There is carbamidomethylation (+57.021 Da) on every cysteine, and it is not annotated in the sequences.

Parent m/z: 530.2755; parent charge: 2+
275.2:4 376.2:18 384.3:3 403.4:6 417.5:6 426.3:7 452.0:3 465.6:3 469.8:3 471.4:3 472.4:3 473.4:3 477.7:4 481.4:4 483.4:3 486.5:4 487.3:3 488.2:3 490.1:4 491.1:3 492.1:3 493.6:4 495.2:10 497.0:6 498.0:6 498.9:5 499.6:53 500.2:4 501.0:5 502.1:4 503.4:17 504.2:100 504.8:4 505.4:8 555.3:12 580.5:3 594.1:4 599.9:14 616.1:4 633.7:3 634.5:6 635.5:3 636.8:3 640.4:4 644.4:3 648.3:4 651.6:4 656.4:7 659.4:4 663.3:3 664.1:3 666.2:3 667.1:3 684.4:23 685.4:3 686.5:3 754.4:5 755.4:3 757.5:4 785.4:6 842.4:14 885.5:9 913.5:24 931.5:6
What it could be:
#1 (+27.99)-RLQEETGAK 0.70
Ion assignments: y3 (275.2), y4 (376.2), b3 (426.3), b4 (555.3), b5 (684.4), b6 (785.4), b7 (842.4), b8 (913.5), a8 (885.5), b5 M+1 (685.4)

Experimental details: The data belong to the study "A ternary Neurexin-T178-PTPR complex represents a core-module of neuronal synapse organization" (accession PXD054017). The study covers Mus musculus and Rattus norvegicus. Sample details: material: brain membrane fraction; treatment: affinity purification with anti-GBRG2; method: Orbitrap Elite, CID top10. The sample was digested using trypsin. MS2 resolution: low (0.5 m/z tolerance).